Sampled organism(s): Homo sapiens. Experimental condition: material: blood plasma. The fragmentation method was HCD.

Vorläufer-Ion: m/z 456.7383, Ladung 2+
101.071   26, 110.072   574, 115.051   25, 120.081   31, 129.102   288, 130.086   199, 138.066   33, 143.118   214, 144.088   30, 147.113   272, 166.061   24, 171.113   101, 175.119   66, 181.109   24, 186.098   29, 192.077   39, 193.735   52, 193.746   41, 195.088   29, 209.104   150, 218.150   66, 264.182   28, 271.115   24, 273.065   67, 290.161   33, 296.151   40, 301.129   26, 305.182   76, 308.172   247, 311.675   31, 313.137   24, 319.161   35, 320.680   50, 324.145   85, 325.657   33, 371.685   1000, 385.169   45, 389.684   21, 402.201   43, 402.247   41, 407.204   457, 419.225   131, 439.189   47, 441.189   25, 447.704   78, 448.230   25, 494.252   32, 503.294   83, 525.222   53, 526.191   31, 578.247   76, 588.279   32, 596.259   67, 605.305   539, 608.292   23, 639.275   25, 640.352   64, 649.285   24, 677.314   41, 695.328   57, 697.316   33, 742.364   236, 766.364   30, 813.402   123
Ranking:
- VAHWNSAK (99%)
Monoisotopic mass: 911.4613 Da; Mass error: +0.8 ppm; Matched intensity: 79%; Cleavages seen: 7 of 7; Protein match: Carbonic anhydrase 1 (CA1, P00915); Taxon: Homo sapiens; Observed mass: 911.462 Da
Fragment ions: imm H at 110.072 | y1-H2O+ at 129.102 | y1-NH3+ at 130.086 | a2+ at 143.118 | y1+ at 147.113 | b2+ at 171.113 | int(AH-CO) at 181.109 | int(AH) at 209.104 | y2+ at 218.150 | b3-H2O+ at 290.161 | int(HW-CO) at 296.151 | int(WN) at 301.129 | y3+ at 305.182 | b3+ at 308.172 | int(HW) at 324.145 | y6++ at 371.685 | y4-NH3+ at 402.201 | y7++ at 407.204 | y4+ at 419.225 | b4+ at 494.252 | int(HWNS) at 525.222 | y5-NH3+ at 588.279 | y5+ at 605.305 | b5+ at 608.292 | b6-H2O+ at 677.314 | b6+ at 695.328 | y6+ at 742.364 | b7+ at 766.364 | y7+ at 813.402